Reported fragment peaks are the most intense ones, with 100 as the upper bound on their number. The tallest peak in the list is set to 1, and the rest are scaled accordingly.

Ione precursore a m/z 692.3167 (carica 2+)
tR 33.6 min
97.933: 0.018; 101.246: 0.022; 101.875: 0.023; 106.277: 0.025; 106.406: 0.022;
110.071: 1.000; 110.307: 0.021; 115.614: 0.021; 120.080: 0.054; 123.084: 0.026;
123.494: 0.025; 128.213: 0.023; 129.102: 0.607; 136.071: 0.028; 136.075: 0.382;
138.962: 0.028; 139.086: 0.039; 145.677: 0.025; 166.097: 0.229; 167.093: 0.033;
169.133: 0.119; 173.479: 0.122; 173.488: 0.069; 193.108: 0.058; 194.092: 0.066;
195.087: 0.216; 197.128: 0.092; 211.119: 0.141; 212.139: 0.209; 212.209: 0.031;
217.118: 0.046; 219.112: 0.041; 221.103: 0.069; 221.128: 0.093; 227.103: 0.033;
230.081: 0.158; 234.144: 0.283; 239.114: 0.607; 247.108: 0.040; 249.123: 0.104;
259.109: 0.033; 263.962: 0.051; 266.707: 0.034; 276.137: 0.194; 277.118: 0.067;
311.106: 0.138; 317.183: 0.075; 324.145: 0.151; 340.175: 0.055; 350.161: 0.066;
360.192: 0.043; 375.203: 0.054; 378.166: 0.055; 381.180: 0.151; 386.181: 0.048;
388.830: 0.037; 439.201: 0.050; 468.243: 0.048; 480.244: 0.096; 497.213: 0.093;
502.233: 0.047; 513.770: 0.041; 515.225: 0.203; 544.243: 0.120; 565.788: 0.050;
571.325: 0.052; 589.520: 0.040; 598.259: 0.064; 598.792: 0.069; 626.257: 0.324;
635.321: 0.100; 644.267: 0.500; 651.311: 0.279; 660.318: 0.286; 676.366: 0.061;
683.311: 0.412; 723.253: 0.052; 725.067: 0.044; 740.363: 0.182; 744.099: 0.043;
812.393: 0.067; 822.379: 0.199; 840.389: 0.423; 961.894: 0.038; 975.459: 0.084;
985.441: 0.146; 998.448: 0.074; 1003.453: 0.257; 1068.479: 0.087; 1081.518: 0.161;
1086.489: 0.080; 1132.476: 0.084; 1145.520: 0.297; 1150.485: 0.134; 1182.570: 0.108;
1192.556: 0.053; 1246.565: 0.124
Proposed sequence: HTFEEPVYM(ox)KS 0.99
PTMs: oxidation on M9 | Mass error: +0.9 ppm | Share of listed intensity explained: 70% | Bonds covered: 8 of 10 | Measured neutral mass: 1382.619 Da
Assignments:
immonium H: 110.071
b2: 239.114
b5: 644.267
b7: 840.389
prec-H2O 2+: 683.311
immonium Y: 136.075
b5-H2O: 626.257
y9: 1145.520
prec-CH4SO 2+: 660.318
y2: 234.144
b8: 1003.453
b4: 515.225
b7-H2O: 822.379
int M(ox)K: 276.137
y6: 740.363
y9-CH4SO: 1081.518
y3: 381.180
b8-H2O: 985.441
a2: 211.119
int YM(ox): 311.106
b9: 1150.485
y10: 1246.565
y4: 544.243
int PV-CO: 169.133
y10-CH4SO: 1182.570
int TF: 249.123
int PVYM(ox)K: 635.321
y4-CH4SO: 480.244
b4-H2O: 497.213
int TF-CO: 221.128
int PV: 197.128
b9-H2O: 1132.476
a8: 975.459
b9-CH4SO: 1086.489
y3-CH4SO: 317.183
y8: 998.448
b2-H2O: 221.103
a7: 812.393
int FE: 277.118
y6-CH4SO: 676.366
int TFE: 378.166
immonium F: 120.080
int YM(ox)K: 439.201
b3: 386.181
b8 2+: 502.233
y2-NH3: 217.118
int PVY: 360.192
int FE-H2O: 259.109
int EP: 227.103

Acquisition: Sample origin: Homo sapiens. Experimental condition: run type: fraction series; strain: SK-N-MC expressing HLA-A*02:01; material: cells; health: Ewing sarcoma; treatment: interferon gamma; dose: 100 IU/mL; time: 24 h; extract: HLA class I peptides (bb7.2 immunoprecipitation); fraction: 6. Measurement was carried out with no protease digestion. Acquisition: HCD on Orbitrap Fusion.